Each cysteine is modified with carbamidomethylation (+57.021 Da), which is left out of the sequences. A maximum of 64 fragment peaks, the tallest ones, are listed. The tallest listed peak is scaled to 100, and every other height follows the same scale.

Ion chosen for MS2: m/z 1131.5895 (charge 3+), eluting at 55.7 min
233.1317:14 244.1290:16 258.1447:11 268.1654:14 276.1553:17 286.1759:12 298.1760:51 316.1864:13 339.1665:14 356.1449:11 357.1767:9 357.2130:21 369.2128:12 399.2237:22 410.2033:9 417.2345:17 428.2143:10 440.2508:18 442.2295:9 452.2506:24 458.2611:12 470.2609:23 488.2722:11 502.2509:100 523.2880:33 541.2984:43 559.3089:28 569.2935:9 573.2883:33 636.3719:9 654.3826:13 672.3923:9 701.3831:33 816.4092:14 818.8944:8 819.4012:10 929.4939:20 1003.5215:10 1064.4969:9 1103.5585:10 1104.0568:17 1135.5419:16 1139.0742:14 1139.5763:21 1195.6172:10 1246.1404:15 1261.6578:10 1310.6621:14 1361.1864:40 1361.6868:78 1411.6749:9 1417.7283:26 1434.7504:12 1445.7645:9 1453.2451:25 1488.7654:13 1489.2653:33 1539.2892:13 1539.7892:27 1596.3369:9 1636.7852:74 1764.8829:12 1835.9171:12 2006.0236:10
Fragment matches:
mz,ion
276.1553,y2+ +EK
502.2509,y4+ +PE
573.2883,y5+ +A
701.3831,y6+ +K
816.4092,y7+ +D
929.4939,y8+ +I
1411.6749,y12+
1636.7852,y14+ +PQ
818.8944,y14++
1764.8829,y15+ +K
1835.9171,y16+ +A
2006.0236,y18+ +GL
1103.5585,y20++ +AE
1139.0742,y21++ +A
1195.6172,y22++ +L
1246.1404,y23++ +T
1310.6621,y24++ +Q(deam)
1361.1864,y25++ +T
1417.7283,y26++ +I
1453.2451,y27++ +A
1488.7654,y28++ +A
1539.2892,y29++ +T
316.1864,b3+ +TTL
417.2345,b4+ +T
488.2722,b5+ +A
559.3089,b6+ +A
672.3923,b7+ +I
258.1447,y2-H2O+
298.1760,b3-H2O+
399.2237,b4-H2O+
470.2609,b5-H2O+
541.2984,b6-H2O+
654.3826,b7-H2O+
244.1290,int(DK)
268.1654,int(LTA-H2O)
286.1759,int(LTA)
356.1449,int(PEE)
357.2130,int(IDK)
819.4012,y14++ 13C
1104.0568,y20++ 13C
1139.5763,y21++ 13C
1361.6868,y25++ 13C
1489.2653,y28++ 13C
1539.7892,y29++ 13C
Proposed sequence: TTLTAAITQ(deam)TLAAEGLAKPQGYFDIDKAPEEK 0.99
Monoisotopic mass: 3391.7399 Da
Mass error: +2.0 ppm
Share of listed intensity explained: 80%
Bonds covered: 21 of 31
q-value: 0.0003
Species: Coprothermobacter proteolyticus
Measured neutral mass: 3391.747 Da

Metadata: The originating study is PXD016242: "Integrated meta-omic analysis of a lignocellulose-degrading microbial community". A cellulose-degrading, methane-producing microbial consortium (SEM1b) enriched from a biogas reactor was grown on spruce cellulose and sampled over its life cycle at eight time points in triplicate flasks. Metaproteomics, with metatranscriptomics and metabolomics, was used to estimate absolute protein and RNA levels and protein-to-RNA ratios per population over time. Recorded for this sample: organism: SEM1b microbial consortium (Ruminiclostridium thermocellum, Coprothermobacter proteolyticus, Methanothermobacter thermautotrophicus and others); material: cells from culture; medium: spruce cellulose medium; time: 23 h. The peptides result from digestion with trypsin. Acquired on Q Exactive with HCD.